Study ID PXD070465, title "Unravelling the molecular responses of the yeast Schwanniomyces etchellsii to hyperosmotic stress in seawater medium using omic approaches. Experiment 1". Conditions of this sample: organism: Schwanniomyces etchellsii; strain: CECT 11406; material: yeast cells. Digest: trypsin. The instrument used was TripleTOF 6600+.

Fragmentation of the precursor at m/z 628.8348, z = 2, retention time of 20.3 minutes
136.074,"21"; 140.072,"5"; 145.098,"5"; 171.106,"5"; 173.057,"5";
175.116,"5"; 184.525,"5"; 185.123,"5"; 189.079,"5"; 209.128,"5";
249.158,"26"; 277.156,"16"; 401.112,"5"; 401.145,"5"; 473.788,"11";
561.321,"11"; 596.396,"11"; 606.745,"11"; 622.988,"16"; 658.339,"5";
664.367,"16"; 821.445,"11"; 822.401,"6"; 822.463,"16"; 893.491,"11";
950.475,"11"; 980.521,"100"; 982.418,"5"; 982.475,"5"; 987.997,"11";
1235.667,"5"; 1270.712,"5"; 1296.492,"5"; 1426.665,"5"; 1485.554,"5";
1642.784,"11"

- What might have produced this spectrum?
  YLSAASTFIQR (confident, 99%)

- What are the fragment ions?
  175.12 y1+ +R | 664.37 y5+ | 822.46 y7+ +AS | 893.49 y8+ +A | 980.52 y9+ +S | 277.16 b2+ +YL | 249.16 a2+ | 136.07 imm(Y)